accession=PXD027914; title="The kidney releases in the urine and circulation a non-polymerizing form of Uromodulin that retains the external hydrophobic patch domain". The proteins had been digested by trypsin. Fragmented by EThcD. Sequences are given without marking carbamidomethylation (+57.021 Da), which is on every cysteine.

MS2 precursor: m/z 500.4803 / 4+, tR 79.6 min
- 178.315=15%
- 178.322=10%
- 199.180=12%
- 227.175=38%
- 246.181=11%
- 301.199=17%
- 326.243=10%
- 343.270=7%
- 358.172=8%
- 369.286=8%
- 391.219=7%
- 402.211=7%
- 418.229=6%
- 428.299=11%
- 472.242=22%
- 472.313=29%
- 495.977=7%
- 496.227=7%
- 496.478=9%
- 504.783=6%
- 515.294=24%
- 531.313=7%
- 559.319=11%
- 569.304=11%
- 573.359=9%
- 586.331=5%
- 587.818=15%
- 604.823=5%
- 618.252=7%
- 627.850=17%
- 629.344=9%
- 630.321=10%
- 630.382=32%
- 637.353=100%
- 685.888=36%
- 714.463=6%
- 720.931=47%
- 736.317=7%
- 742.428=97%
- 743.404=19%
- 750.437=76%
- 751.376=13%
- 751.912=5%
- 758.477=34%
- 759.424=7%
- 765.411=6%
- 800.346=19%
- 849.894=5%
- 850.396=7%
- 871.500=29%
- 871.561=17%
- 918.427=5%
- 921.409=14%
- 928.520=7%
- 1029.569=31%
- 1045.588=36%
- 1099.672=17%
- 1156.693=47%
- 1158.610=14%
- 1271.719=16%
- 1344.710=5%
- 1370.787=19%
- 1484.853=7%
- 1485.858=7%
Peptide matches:
1. M(+15.99)HDFEDAEQVVHQLER [90%]
Calculated mass: 1997.8901 Da | Precursor mass error: +1.0 ppm | Matched intensity: 10% | Order taken from the database: D3-D6, Q9-V10, V11-H12, L14-E15
Assignments:
- 178.315=15% ?
- 178.322=10% ?
- 199.180=12% ?
- 227.175=38% ?
- 246.181=11% ?
- 301.199=17% ?
- 326.243=10% ?
- 343.270=7% ?
- 358.172=8% ?
- 369.286=8% ?
- 391.219=7% y6^2
- 402.211=7% ?
- 418.229=6% ?
- 428.299=11% ?
- 472.242=22% ?
- 472.313=29% ?
- 495.977=7% precursor-H2O^4
- 496.227=7% precursor-NH3^4
- 496.478=9% precursor-NH3^4+i
- 504.783=6% y8^2
- 515.294=24% ?
- 531.313=7% ?
- 559.319=11% ?
- 569.304=11% y9^2
- 573.359=9% ?
- 586.331=5% ?
- 587.818=15% ?
- 604.823=5% y10^2
- 618.252=7% c10^2
- 627.850=17% ?
- 629.344=9% ?
- 630.321=10% ?
- 630.382=32% ?
- 637.353=100% ?
- 685.888=36% ?
- 714.463=6% ?
- 720.931=47% ?
- 736.317=7% c12^2
- 742.428=97% ?
- 743.404=19% ?
- 750.437=76% ?
- 751.376=13% ?
- 751.912=5% ?
- 758.477=34% ?
- 759.424=7% ?
- 765.411=6% z6
- 800.346=19% c13^2
- 849.894=5% z14^2
- 850.396=7% z14^2+i
- 871.500=29% ?
- 871.561=17% ?
- 918.427=5% z15^2
- 921.409=14% c15^2
- 928.520=7% ?
- 1029.569=31% ?
- 1045.588=36% ?
- 1099.672=17% ?
- 1156.693=47% ?
- 1158.610=14% ?
- 1271.719=16% ?
- 1344.710=5% ?
- 1370.787=19% ?
- 1484.853=7% ?
- 1485.858=7% ?
Further peaks fit a co-eluting peptide: LLVETGKLDLGDVK, 3+, precursor 500.63. Ions: b2 at 227.175, y2 at 246.181, b3 at 326.243, y4 at 418.229, y5 at 531.313, y7 at 759.424, y10 at 1045.588